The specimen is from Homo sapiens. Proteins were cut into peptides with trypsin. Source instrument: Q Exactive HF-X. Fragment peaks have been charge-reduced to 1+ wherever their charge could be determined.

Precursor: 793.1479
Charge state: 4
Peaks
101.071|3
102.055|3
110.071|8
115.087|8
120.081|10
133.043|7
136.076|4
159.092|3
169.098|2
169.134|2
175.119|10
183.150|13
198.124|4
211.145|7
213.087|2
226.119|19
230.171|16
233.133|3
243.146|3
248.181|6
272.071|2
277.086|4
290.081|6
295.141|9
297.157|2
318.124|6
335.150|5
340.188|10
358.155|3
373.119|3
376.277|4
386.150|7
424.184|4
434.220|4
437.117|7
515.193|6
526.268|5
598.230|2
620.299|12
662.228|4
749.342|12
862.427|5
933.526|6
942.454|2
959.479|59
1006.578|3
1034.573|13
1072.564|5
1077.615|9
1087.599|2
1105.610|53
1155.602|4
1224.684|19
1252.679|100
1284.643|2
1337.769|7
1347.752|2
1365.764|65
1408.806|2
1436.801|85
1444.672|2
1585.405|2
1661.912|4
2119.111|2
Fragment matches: 175.119 y1, 335.150 y2, 434.220 y3, 620.299 y4, 749.342 y5, 862.427 y6, 959.479 y7, 1072.564 y8, 933.526 b4, 1034.573 b5, 1105.610 b6, 1252.679 b7, 1365.764 b8, 1436.801 b9, 1661.912 b11, 318.124 y2-17, 942.454 y7-17, 1155.602 y9-64, 1284.643 y10-64, 1444.672 y11-64, 1087.599 b6-18, 1347.752 b8-18, 1006.578 a5, 1077.615 a6, 1224.684 a7, 1337.769 a8, 1408.806 a9, 169.098 int AP, 183.150 int IP-28, 198.124 int PQ-28, 211.145 int IP, 226.119 int PQ, 272.071 int C[+57.0215]E-18, 277.086 int EM[+15.9949], 290.081 int C[+57.0215]E, 297.157 int APQ, 340.188 int PIE, 386.150 int PQC[+57.0215], 437.117 int C[+57.0215]EM[+15.9949], 515.193 int PQC[+57.0215]E, 526.268 int PIEW, 662.228 int PQC[+57.0215]EM[+15.9949], 101.071 imm Q, 102.055 imm E, 120.081 imm F, 133.043 imm C(cam), 159.092 imm W, 230.171 intact tag
Interpretation: [+229.1629]-K[+229.1629]C[+57.0215]GETAFIAPQC[+57.0215]EM[+15.9949]IPIEWVC[+57.0215]R
Posterior probability: 99%
Alternative assignments: n/a
Molecular formula: C133[13C]8H223N33[15N]2O39S4 | Theoretical neutral mass: 3168.5634 Da | Explained intensity: 91% | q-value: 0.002 | Source protein: Bifunctional phosphoribosylaminoimidazole carboxylase/phosphoribosylaminoimidazole succinocarboxamide synthetase (PAICS, P22234) | Location: 80-101 | Taxon: Homo sapiens | Precursor neutral mass: 3168.562 Da